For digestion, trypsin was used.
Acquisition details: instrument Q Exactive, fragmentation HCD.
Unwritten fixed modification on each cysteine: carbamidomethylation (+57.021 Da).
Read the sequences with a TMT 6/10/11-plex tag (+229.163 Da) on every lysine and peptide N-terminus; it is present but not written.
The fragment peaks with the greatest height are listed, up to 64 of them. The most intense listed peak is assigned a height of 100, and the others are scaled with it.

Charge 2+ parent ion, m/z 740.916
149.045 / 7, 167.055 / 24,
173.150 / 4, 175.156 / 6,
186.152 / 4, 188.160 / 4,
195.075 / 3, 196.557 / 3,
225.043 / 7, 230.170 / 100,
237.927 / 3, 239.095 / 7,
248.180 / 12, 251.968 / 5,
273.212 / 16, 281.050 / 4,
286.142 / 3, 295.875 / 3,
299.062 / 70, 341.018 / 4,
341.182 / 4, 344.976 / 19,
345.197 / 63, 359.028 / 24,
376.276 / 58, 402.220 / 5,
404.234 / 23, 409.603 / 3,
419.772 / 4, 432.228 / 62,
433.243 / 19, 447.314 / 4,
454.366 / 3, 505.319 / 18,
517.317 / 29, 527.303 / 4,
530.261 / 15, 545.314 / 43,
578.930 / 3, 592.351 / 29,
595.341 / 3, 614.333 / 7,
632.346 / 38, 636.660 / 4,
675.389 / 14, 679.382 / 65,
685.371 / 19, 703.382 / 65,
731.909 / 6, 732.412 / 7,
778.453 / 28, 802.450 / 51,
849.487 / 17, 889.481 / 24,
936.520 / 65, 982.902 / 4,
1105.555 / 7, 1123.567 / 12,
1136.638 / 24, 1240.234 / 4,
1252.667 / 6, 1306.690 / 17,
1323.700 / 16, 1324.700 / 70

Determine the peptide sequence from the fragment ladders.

Precursor (2+) at m/z 740.916: neutral mass 1479.817 Da.

y series | from C-terminus | start H2O + H+ (19.018):
y1 376.276: +357.258 = K(+229.16)
y2 505.319: +129.043 = E
y3 592.351: +87.032 = S
y4 679.382: +87.031 = S
y5 778.453: +99.071 = V
y6 849.487: +71.034 = A
y7 936.520: +87.033 = S
y9 1136.638: +200.118 = a gap that may be L/I + S, or T + V (this step gives no order)
From the last y ion up to MH+: 344.19 = D with the terminal +229.16

b-ion ladder, read starting at the N-terminus, from a single proton (1.007):
b1 345.197: +344.190 = D with the terminal +229.16
b2 432.228: +87.031 = S
b3 545.314: +113.086 = L/I
b4 632.346: +87.032 = S
b5 703.382: +71.036 = A
b6 802.450: +99.068 = V
b7 889.481: +87.031 = S
b9 1105.555: +216.074 = a gap that may be D + T, or E + S (this step gives no order)
Subtract the last b ion from the whole peptide (MH+, less water): 357.26 = K(+229.16)

The assignment is DSISAVSSEK, and calculation gives its mass as 1479.819 Da. The masses do not tell L from I, so that choice is not read from the ladders.

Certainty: 0.99
Fragment ions: 376.276 y1, 505.319 y2, 592.351 y3, 679.382 y4, 778.453 y5, 849.487 y6, 936.520 y7, 1136.638 y9, 345.197 b1, 432.228 b2, 545.314 b3, 632.346 b4, 703.382 b5, 802.450 b6, 889.481 b7, 1105.555 b9, 527.303 b3-H2O, 614.333 b4-H2O, 685.371 b5-H2O, 404.234 a2, 517.317 a3, 675.389 a5, 731.909 p-H2O(2+), 230.170 tag ion, 732.412 p-H2O(2+) isotope